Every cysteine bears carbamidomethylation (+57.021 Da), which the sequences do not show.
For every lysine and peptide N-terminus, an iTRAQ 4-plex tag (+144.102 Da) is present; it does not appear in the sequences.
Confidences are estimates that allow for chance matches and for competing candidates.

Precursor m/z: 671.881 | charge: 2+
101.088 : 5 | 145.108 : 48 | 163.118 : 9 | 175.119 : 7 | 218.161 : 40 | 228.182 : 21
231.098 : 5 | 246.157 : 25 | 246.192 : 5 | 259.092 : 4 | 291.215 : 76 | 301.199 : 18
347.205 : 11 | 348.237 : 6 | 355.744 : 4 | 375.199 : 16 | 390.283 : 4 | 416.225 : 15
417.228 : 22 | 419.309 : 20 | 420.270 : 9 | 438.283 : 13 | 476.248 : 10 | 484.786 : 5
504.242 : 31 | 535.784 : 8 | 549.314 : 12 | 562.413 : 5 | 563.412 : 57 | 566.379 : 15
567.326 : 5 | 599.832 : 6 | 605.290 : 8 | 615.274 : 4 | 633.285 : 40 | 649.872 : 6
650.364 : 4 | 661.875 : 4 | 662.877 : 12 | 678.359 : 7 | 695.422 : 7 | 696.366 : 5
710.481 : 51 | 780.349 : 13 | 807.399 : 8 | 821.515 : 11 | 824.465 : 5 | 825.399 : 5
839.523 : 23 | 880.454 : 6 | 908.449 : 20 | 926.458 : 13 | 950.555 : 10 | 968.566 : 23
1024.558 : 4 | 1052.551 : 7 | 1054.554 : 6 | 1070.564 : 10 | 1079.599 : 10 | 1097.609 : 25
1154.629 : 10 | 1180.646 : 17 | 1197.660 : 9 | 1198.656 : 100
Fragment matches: y1 at 291.215 | y2 at 563.412 | y3 at 710.481 | y4 at 839.523 | y4++ at 420.270 | y5 at 968.566 | y5++ at 484.786 | y6 at 1097.609 | b1 at 246.157 | b2 at 375.199 | b3 at 504.242 | b4 at 633.285 | b5 at 780.349 | b6 at 1052.551 | y4-H2O at 821.515 | y5-H2O at 950.555 | y6-H2O at 1079.599 | b4-H2O at 615.274 | a1 at 218.161 | a2 at 347.205 | a3 at 476.248 | a4 at 605.290 | a6 at 1024.558 | precursor-H2O++ at 662.877 | internal EE-CO at 231.098 | internal EE at 259.092 | internal EFK at 549.314 | internal EEFK at 678.359 | intact tag at 145.108
Rank 1: TEEEFKK (near certain, 99%)
Mods: only the fixed ones
Calculated mass: 1341.7506 Da
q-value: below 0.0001
Protein: Protein disulfide-isomerase A3 (Pdia3, P27773)
Protein's organism: Mus musculus
Residues the ladder does not order: none

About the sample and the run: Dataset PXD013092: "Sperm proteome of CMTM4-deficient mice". Sample origin: Mus musculus. Sample details: material: sperm; itraq mix: Cmtm4 knockout and wild type. For digestion, trypsin was used. The measurements were made on Q Exactive.